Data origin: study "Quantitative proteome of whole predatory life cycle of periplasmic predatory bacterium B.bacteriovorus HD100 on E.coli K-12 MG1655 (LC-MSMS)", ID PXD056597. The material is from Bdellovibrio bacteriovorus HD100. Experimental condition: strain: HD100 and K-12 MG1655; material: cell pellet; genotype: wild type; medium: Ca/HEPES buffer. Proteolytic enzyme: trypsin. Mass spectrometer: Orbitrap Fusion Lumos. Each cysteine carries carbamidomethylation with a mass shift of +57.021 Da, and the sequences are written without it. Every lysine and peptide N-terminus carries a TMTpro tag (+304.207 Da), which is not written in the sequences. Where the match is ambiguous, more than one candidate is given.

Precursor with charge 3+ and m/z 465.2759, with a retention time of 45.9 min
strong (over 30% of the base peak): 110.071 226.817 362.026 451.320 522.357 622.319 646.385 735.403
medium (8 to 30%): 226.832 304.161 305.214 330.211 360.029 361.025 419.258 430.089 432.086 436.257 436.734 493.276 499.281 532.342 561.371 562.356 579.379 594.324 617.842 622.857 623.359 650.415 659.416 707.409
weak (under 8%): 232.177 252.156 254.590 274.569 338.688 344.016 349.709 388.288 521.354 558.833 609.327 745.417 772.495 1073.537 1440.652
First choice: MGEIHAK - confident, 99%
Modifications: only the fixed ones | Explained intensity: 51% | Backbone bonds with an ion: 6 of 6 | Source protein: EcxA zinc-binding domain-containing protein (Bd3137, Q6MIL8) | Measured neutral mass: 1392.806 Da | Order taken from the database: none
Marked peaks: y1 = 451.320 | y2 = 522.357 | y3 = 659.416 | y3++ = 330.211 | y4 = 772.495 | b1 = 436.257 | b2 = 493.276 | b3 = 622.319 | b4 = 735.403 | b5++ = 436.734 | a3 = 594.324 | a4 = 707.409 | immonium H = 110.071 | intact tag = 305.214